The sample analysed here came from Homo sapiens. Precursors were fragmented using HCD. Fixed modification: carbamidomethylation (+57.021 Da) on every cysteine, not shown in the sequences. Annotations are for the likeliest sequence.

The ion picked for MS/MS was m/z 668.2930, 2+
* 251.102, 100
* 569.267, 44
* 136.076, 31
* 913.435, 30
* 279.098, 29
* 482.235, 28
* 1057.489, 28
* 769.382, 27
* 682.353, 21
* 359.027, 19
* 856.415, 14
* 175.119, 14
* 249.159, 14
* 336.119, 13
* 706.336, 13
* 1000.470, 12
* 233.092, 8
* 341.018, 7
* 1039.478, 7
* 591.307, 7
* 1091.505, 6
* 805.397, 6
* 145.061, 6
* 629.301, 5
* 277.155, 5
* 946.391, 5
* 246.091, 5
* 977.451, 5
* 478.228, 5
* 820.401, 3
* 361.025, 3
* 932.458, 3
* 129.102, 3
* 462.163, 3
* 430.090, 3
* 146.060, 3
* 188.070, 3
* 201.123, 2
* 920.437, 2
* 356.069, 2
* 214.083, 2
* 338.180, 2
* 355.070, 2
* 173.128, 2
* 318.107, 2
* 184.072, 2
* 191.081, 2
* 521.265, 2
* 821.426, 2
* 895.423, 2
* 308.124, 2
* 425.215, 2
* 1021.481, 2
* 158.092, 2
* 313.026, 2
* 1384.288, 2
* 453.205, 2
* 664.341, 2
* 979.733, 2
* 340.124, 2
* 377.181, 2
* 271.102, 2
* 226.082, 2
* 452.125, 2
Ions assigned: 136.08 = imm Y; 145.06 = internal GS; 158.09 = y1-NH3; 173.13 = internal SL-CO; 175.12 = y1; 201.12 = internal SL; 251.10 = a2; 279.10 = b2; 308.12 = a3; 318.11 = b3-H2O; 336.12 = b3; 338.18 = y2; 425.22 = y3; 462.16 = b5-H2O; 482.24 = y4; 569.27 = y5; 664.34 = y6-H2O; 682.35 = y6; 769.38 = y7; 856.42 = y8; 895.42 = y9-H2O; 913.44 = y9; 1000.47 = y10; 1039.48 = y11-H2O; 1057.49 = y11
Interpretation: N[Deamidated]YGSGSSLSGSYR
Confidence: 99%
Alternative assignments: -
Chemical formula: C55H82N16O23
Calculated mass: 1334.5739 Da
Share of listed intensity explained: 72%
Cleavages seen: 11 of 12
From protein: Homeobox protein Hox-B5 (HOXB5, P09067)
Location: 23-35
Precursor neutral mass: 1334.571 Da